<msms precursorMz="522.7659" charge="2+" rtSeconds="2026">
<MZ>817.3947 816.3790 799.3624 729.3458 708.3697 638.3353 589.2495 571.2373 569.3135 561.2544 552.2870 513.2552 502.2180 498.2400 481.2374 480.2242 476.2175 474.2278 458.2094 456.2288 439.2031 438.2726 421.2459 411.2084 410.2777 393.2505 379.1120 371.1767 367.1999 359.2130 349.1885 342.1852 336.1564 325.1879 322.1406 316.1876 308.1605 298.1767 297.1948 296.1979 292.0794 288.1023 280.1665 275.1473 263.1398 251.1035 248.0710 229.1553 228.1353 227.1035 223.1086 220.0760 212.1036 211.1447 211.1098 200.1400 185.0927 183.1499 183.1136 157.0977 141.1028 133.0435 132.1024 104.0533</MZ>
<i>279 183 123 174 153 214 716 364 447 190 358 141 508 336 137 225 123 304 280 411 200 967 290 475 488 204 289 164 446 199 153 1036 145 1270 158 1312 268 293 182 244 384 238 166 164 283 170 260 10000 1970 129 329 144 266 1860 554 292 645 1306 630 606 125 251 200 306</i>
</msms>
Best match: INPLMC(cam)SPL
Certainty: 0.99
Elemental formula: C45H77N11O13S2
Theoretical neutral mass: 1043.5144 Da
Precursor error: +2.7 ppm
Backbone bonds with an ion: 7 of 8
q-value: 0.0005
Termini: one end was not made by the enzyme
Order taken from the database: I1-N2
Peak annotations:
mz,ion
104.0533,imm. M
132.1024,y1
133.0435,imm. C(cam)
157.0977,internal SP-CO
185.0927,internal SP
200.1400,a2
211.1098,b2-NH3
211.1447,y2-H2O
212.1036,internal NP
220.0760,internal C(cam)S-CO
228.1353,b2
229.1553,y2
248.0710,internal C(cam)S
292.0794,internal MC(cam)
297.1948,a3
298.1767,y3-H2O
308.1605,b3-NH3
316.1876,y3
325.1879,b3
342.1852,internal PLM
379.1120,internal MC(cam)S
410.2777,a4
421.2459,b4-NH3
438.2726,b4
456.2288,internal NPLM
458.2094,y4-H2O
476.2175,y4
502.2180,internal PLMC(cam)
552.2870,b5-NH3
569.3135,b5
589.2495,y5-H2O
729.3458,b6
816.3790,b7
817.3947,y7

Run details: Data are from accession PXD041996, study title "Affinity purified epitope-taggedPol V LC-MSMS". Source organism: Arabidopsis thaliana. Recorded for this sample: strain: T87 cell line; material: cultured cells; genotype: stably expressing 3xFLAG-10xHis-NRPE1 and GFP; extract: anti-FLAG affinity purified Pol V complex; medium: JPL3 medium. The digest was prepared with trypsin. Mass spectrometer: Q Exactive. Fragmentation method: HCD.